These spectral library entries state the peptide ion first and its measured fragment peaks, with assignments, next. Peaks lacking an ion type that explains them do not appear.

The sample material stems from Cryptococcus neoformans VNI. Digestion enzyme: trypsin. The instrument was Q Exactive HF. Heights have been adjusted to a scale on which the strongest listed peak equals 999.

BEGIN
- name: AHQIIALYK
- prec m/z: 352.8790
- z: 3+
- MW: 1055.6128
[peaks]
84.081; 48 "imm(K-NH3)"
86.097; 999 "imm(L/I)"
101.108; 10 "imm(K)"
129.103; 94 "y(1)-H2O"
130.087; 46 "y(1)-NH3"
136.076; 140 "imm(Y)"
147.113; 143 "y(1)"
157.134; 51 "int(IA-CO)"
185.129; 60 "int(IA)"
209.103; 133 "b(2)"
242.150; 12 "int(QI)"
292.166; 33 "y(2)-H2O"
310.176; 237 "y(2)"
337.162; 354 "b(3)"
422.251; 42 "a(4)"
423.260; 97 "y(3)"
450.246; 361 "b(4)"
494.298; 312 "y(4)"
563.331; 21 "b(5)"
607.382; 17 "y(5)"
END
Reliability: confident

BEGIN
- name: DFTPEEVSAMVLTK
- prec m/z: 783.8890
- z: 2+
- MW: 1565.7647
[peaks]
70.066; 999 "imm(P)"
72.081; 549 "imm(V)"
74.061; 148 "imm(T)"
84.045; 96 "imm(E-H2O)"
84.081; 59 "imm(K-NH3)"
86.097; 957 "imm(L/I)"
102.055; 72 "imm(E)"
120.081; 386 "imm(F)"
129.102; 286 "y(1)-H2O"
147.113; 168 "y(1)"
187.144; 174 "int(LT-CO)"
197.128; 90 "int(LT-H2O)"
199.108; 118 "int(TP)"
201.123; 69 "int(EV-CO)"
215.139; 230 "int(LT)"
221.128; 64 "int(FT-CO)"
227.102; 212 "int(PE)"
229.118; 63 "int(EV)"
235.108; 576 "a(2)"
248.160; 117 "y(2)"
249.123; 66 "int(FT)"
263.102; 817 "b(2)"
336.154; 101 "a(3)"
356.145; 149 "int(PEE)"
361.244; 182 "y(3)"
364.150; 539 "b(3)"
455.214; 107 "int(PEEV)"
460.311; 88 "y(4)"
602.317; 544 "y(11)^2"
652.837; 67 "y(12)^2"
749.422; 183 "y(7)"
END
Reliability: confident

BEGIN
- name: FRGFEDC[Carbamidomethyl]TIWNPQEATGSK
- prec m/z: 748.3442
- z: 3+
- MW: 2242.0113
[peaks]
70.066; 77 "imm(P)"
74.061; 85 "y(1)^2"
86.097; 999 "imm(L/I)"
87.056; 42 "imm(N)"
102.055; 23 "imm(E)"
120.081; 96 "imm(F)"
129.102; 36 "y(1)-H2O"
133.043; 34 "imm(C(cam))"
147.113; 51 "y(1)"
159.092; 867 "imm(W)"
187.144; 42 "int(TI-CO)"
215.139; 28 "int(TI)"
226.118; 47 "int(PQ)"
234.145; 17 "y(2)"
245.077; 19 "int(ED)"
273.135; 23 "int(WN-CO)"
276.064; 17 "int(DC[Carbamidomethyl])"
291.166; 73 "y(3)"
300.171; 45 "int(IW)"
301.129; 239 "int(WN)"
304.176; 19 "b(2)"
355.161; 36 "int(PQE)"
376.672; 21 "b(6)^2"
392.213; 66 "y(4)"
409.206; 332 "y(8)^2"
414.215; 20 "int(IWN)"
463.249; 86 "y(5)"
466.227; 70 "y(9)^2"
498.206; 41 "b(8)-H2O^2"
507.209; 42 "b(8)^2"
554.747; 28 "b(9)-H2O^2"
559.267; 43 "y(10)^2"
563.750; 16 "b(9)^2"
592.295; 70 "y(6)"
637.308; 29 "b(5)"
656.790; 40 "b(10)^2"
713.814; 22 "b(11)^2"
720.352; 27 "y(7)"
752.334; 38 "b(6)"
817.404; 268 "y(8)"
931.449; 34 "y(9)"
END
Reliability: confident